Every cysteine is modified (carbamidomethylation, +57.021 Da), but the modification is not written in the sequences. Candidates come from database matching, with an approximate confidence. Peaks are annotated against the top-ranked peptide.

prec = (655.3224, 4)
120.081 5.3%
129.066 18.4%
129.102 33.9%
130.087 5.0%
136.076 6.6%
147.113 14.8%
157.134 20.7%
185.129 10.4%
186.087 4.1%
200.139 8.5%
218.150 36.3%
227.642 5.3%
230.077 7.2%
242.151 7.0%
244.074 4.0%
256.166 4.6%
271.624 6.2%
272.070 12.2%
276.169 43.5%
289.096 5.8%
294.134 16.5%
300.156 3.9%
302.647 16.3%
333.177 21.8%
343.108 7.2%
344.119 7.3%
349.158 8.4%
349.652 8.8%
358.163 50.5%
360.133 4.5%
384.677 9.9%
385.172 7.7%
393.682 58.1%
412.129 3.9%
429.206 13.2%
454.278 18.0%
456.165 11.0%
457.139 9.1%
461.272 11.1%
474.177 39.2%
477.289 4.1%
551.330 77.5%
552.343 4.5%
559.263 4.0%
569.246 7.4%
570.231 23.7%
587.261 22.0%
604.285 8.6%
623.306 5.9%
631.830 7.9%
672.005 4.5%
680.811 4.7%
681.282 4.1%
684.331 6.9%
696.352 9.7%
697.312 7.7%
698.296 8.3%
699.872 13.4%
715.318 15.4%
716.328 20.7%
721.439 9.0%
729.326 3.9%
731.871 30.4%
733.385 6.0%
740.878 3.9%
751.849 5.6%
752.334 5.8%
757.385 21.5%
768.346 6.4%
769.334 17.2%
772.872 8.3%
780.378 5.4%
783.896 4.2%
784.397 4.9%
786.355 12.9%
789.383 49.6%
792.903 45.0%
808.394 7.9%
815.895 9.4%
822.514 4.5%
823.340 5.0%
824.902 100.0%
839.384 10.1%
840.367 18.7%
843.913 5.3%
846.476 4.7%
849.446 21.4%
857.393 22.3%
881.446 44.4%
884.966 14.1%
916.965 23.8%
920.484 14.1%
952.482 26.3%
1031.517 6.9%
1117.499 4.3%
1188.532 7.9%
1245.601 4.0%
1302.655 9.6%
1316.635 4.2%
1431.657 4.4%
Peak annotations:
| m/z | ion |
|---|---|
| 147.113 | y1 |
| 218.150 | y2 |
| 333.177 | y3 |
| 461.272 | y4 |
| 631.830 | y11^2+ |
| 696.352 | y12^2+ |
| 731.871 | y13^2+ |
| 789.383 | y14^2+ |
| 824.902 | y15^2+ |
| 881.446 | y16^2+ |
| 916.965 | y17^2+ |
| 952.482 | y18^2+ |
| 1245.601 | y23^2+ |
| 623.306 | y23^4+ |
| 289.096 | b2 |
| 360.133 | b3 |
| 474.177 | b4 |
| 587.261 | b5 |
| 715.318 | b6 |
| 786.355 | b7 |
| 857.393 | b8 |
| 129.102 | y1-18 |
| 130.087 | y1-17 |
| 200.139 | y2-18 |
| 699.872 | y13-64^2+ |
| 757.385 | y14-64^2+ |
| 780.378 | y14-18^2+ |
| 792.903 | y15-64^2+ |
| 815.895 | y15-18^2+ |
| 849.446 | y16-64^2+ |
| 884.966 | y17-64^2+ |
| 920.484 | y18-64^2+ |
| 272.070 | b2-17 |
| 343.108 | b3-17 |
| 456.165 | b4-18 |
| 569.246 | b5-18 |
| 570.231 | b5-17 |
| 697.312 | b6-18 |
| 698.296 | b6-17 |
| 768.346 | b7-18 |
| 769.334 | b7-17 |
| 839.384 | b8-18 |
| 840.367 | b8-17 |
| 559.263 | a5 |
| 157.134 | int AI-28 |
| 185.129 | int AI |
| 186.087 | int AN |
| 242.151 | int LQ |
| 256.166 | int AAI |
| 300.156 | int IAD |
Possible peptides:
- QCANLQAAIADAEQRGEM(+15.99)ALKDAK - 99%
Modified residues: oxidation on M18
Chemical formula: C106H180N34O39S2
Mass error: +0.6 ppm
Share of listed intensity explained: 61%
Precursor neutral mass: 2617.260 Da
Residues the ladder does not order: Q14-L20

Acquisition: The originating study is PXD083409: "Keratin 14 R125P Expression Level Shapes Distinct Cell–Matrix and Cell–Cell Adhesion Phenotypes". Organism(s): Homo sapiens. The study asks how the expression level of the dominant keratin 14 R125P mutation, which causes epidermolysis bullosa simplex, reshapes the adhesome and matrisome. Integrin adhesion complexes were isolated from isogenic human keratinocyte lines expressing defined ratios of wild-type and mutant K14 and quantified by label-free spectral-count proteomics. The sample: material: integrin adhesion complexes from keratinocytes; time: 72 h culture; extract: DTBP-crosslinked integrin adhesion complex isolation, in-gel trypsin digestion. Cleaved with trypsin. Measured on Q Exactive HF.